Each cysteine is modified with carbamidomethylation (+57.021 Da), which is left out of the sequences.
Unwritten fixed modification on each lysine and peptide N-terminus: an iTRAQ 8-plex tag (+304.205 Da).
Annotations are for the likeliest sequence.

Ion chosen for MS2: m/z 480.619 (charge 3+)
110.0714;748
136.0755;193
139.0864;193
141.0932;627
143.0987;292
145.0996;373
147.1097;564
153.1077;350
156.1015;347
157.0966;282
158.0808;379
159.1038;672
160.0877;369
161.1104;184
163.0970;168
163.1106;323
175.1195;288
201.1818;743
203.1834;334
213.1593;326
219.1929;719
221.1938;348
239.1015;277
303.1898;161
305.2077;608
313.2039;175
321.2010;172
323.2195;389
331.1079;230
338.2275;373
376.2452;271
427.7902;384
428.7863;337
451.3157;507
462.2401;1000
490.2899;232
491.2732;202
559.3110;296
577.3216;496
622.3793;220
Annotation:
451.3157 → y(1) +K
622.3793 → y(3) +GN
376.2452 → b(1) +A
490.2899 → b(2) +N
577.3216 → b(3) +S
559.3110 → b(3)-H2O
Peptide: ANSIQGNK (fairly confident, 90%)
Formula: C47[13C]14H106N18[15N]2O19
Share of listed intensity explained: 13%
Cleavages seen: 5 of 7
From protein: Coiled-coil domain-containing protein 25 (C7M84_010542, A0A3R7M3S9)

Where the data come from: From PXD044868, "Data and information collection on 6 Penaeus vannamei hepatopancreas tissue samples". organism=Penaeus vannamei. Sample details: material: hepatopancreas; treatment: white spot syndrome virus infection; time: 12 h post infection. Protease used: trypsin. Source instrument: Q Exactive HF.